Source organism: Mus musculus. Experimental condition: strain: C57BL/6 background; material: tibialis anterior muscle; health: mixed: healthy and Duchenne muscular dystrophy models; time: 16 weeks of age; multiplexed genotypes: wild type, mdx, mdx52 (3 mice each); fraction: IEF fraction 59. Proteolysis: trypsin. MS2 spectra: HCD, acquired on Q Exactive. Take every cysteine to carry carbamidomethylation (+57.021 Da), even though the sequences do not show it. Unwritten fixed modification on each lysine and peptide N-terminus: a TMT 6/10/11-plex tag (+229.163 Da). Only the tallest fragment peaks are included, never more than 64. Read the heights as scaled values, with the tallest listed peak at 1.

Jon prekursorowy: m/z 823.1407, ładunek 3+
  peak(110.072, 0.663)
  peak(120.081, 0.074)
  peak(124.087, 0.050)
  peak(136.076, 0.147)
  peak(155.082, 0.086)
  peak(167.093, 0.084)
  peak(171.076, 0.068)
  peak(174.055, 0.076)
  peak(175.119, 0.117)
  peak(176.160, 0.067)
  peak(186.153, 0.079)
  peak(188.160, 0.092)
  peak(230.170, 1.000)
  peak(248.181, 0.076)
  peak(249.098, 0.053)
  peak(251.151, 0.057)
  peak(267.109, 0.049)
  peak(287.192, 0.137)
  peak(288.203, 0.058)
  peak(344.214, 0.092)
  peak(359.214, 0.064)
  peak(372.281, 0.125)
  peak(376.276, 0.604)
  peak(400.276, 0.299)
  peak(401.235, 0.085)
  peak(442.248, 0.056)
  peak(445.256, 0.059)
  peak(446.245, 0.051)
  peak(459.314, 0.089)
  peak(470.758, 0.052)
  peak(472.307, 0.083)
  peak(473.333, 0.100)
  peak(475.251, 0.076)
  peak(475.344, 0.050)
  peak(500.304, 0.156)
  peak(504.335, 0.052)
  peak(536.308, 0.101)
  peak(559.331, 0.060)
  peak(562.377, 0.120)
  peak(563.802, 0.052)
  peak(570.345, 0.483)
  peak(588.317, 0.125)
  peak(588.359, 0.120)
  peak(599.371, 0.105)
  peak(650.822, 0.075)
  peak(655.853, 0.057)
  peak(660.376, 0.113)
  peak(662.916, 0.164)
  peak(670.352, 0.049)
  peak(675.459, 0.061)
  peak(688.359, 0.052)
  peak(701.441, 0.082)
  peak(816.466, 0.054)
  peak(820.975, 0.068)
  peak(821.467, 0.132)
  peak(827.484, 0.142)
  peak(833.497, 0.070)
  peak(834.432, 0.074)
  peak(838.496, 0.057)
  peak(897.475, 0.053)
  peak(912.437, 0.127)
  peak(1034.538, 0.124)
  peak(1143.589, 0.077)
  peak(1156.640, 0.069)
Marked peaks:
| m/z | ion |
|---|---|
| 376.276 | y1 +K |
| 475.344 | y2 +V |
| 562.377 | y3 +S |
| 675.459 | y4 +I |
| 662.916 | y7++ +KYE |
| 820.975 | y10++ +SND |
| 344.214 | b1 +N |
| 401.235 | b2 +G |
| 500.304 | b3 +V |
| 599.371 | b4 +V |
| 827.484 | b6 +LD |
| 1143.589 | b9 +SND |
| 472.307 | a3 |
| 136.076 | imm(Y) |
| 230.170 | tag ion |
Suggested sequence: NGVVLDSNDKYEISVK
Confidence: almost certain
Other candidates: none
PTMs: only the fixed ones
Molecular formula: C101[13C]12H186N23[15N]3O34
Matched intensity: 37%
Cleavages seen: 10 of 15
Protein match: Titin (Ttn, A2ASS6)
Location: 2749-2764
Protein's organism: Mus musculus
Neutral mass: 2466.400 Da
Residues whose order the peaks leave open: L5-D6, S7-D9, K10-E12